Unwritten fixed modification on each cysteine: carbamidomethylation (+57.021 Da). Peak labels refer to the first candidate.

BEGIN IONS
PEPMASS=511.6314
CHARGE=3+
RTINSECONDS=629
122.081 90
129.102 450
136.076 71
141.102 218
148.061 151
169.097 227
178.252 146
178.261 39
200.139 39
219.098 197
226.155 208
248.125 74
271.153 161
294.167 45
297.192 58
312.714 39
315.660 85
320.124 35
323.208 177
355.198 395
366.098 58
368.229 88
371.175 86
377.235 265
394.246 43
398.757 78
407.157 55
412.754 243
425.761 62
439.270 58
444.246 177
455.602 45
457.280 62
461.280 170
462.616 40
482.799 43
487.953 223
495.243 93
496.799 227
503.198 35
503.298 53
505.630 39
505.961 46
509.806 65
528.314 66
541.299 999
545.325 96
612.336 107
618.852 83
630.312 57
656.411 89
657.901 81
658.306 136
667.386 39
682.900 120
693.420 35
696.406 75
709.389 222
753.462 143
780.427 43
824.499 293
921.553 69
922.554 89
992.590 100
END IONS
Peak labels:
y1 148.061
y2 219.098
y4 444.246
y5 541.299
y5²⁺ 271.153
y6 612.336
y7 709.389
y7²⁺ 355.198
y8 780.427
y12²⁺ 618.852
y13²⁺ 682.900
y13³⁺ 455.602
y14³⁺ 487.953
b2 169.097
b3 297.192
b4 368.229
b6²⁺ 312.714
b7 753.462
b7²⁺ 377.235
b8 824.499
b8²⁺ 412.754
b9 921.553
b9²⁺ 461.280
b10 992.590
b10²⁺ 496.799
b11²⁺ 545.325
b13²⁺ 657.901
b14²⁺ 693.420
a2 141.102
prec-H2O³⁺ 505.630
prec-NH3³⁺ 505.961
int(KA) 200.139
int(PK) 226.155
int(PPK) 323.208
int(APPK) 394.246
int(AKKE) 457.280
Candidates:
  APKAKKEAPAPPKAE (prob. 0.99)
PTMs: none
Formula: C69H117N19O20
Calculated mass: 1531.8722 Da
Bond coverage: 12 of 14
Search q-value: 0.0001
Protein's organism: Homo sapiens
Order taken from the database: P12-K13

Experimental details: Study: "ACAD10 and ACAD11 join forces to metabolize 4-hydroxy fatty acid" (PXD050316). organism=Homo sapiens. Recorded for this sample: material: cell lysate affinity pull-down; extract: anti-HA pull-down. Proteins were cut into peptides with Glu-C. Acquisition details: instrument Orbitrap Fusion Lumos, fragmentation HCD.